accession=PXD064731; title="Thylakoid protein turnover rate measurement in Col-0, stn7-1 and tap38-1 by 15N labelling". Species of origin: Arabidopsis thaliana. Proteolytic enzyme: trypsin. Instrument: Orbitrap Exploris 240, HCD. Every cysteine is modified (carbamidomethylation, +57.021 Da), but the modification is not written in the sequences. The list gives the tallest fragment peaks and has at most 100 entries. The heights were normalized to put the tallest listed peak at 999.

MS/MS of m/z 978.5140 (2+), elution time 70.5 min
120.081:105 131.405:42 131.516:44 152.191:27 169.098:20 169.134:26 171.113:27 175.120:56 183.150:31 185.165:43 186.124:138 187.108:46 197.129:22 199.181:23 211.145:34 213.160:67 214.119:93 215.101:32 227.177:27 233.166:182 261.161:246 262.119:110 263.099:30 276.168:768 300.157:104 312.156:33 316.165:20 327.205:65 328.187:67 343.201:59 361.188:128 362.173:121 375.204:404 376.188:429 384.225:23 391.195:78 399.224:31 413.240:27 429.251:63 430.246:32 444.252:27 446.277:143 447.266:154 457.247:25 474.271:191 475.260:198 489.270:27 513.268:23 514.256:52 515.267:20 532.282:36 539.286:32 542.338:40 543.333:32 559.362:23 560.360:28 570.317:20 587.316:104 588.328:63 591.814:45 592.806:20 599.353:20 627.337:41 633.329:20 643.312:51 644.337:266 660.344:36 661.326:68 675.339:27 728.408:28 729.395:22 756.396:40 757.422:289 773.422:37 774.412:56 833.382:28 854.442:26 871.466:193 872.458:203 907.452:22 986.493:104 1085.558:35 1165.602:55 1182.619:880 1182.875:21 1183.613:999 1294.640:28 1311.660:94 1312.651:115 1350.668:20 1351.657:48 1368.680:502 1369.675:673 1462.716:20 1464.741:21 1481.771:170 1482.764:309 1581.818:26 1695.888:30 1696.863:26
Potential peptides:
#1 IFN[Deamidated]VLGEPVDNLGPVDTR (80%)
#2 IFNVLGEPVDNLGPVDTR isolated at M+1 (10%)
Deamidation and a 13C precursor both add about 1 Da.
Source protein: ATP synthase subunit beta, chloroplastic (atpB, P19366)
Neutral mass: 1955.013 Da
Matched peaks under the best match: 175.120: y1, 276.168: y2, 391.195: y3, 587.316: y5, 644.337: y6, 757.422: y7, 986.493: y9, 1182.619: y11, 591.814: y11++, 1311.660: y12, 1368.680: y13, 1481.771: y14, 261.161: b2, 376.188: b3, 475.260: b4, 774.412: b7, 871.466: b8, 1085.558: b10, 1165.602: y11-NH3, 1294.640: y12-NH3, 1350.668: y13-H2O, 1351.657: y13-NH3, 1464.741: y14-NH3, 457.247: b4-H2O, 756.396: b7-H2O, 854.442: b8-NH3, 233.166: a2, 169.134: int PV-CO, 171.113: int LG, 185.165: int VL-CO, 197.129: int PV, 213.160: int VL, 300.157: int LGE, 312.156: int PVD, 328.187: int N[Deamidated]VL, 362.173: int FN[Deamidated]V, 399.224: int VLGE, 539.286: int PVDNL, 120.081: Imm-F, 1183.613: y11 isotope, 1369.675: y13 isotope